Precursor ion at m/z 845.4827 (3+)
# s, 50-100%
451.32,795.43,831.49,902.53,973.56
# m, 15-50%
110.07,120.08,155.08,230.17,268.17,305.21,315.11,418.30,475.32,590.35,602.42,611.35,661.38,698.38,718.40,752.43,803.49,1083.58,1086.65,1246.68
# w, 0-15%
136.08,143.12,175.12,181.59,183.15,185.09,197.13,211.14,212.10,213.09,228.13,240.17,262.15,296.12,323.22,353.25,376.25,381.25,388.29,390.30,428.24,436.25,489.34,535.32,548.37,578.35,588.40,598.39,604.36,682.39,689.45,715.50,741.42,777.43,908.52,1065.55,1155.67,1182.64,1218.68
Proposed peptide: (+304.21)-LGN(+0.98)AGIAALC(+57.02)PGLLLPSC(+57.02)K(+304.21)
Certainty: high
Modifications: a TMTpro tag on the N-terminus, deamidation on N3, carbamidomethylation on C10, carbamidomethylation on C18 and a TMTpro tag on K19
Elemental formula: C100[13C]14H194N24[15N]4O31S2
Calculated mass: 2533.4257 Da
Error: +0.2 ppm
Source protein: Ribonuclease inhibitor (Rnh1, Q91VI7)
Residues: 234-252
Organism: Mus musculus
Neutral mass: 2533.426 Da
Order not shown by the fragments: P11-L14
Matched peaks:
| m/z | ion |
|---|---|
| 155.08 | int. PG |
| 183.15 | int. LP-CO |
| 185.09 | int. PS |
| 211.14 | int. LP |
| 268.17 | int. PGL |
| 305.21 | tag ion |
| 315.11 | int. C(+57.02)PG |
| 381.25 | int. PGLL |
| 390.30 | a1+ |
| 418.30 | b1+ |
| 451.32 | y1+ |
| 475.32 | b2+ |
| 590.35 | b3+ |
| 611.35 | y2+ |
| 661.38 | b4+ |
| 698.38 | y3+ |
| 718.40 | b5+ |
| 777.43 | y4-H2O+ |
| 795.43 | y4+ |
| 803.49 | a6+ |
| 831.49 | b6+ |
| 902.53 | b7+ |
| 908.52 | y5+ |
| 973.56 | b8+ |
| 1086.65 | b9+ |
| 1218.68 | a10+ |
| 1246.68 | b10+ |

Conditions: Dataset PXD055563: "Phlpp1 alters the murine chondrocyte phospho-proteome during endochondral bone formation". Organism(s): Mus musculus. Experimental condition: material: chondrocytes; extract: total protein (unenriched); fraction: 07. Digestion was done with trypsin. What were the spectra measured on? Orbitrap Fusion Lumos.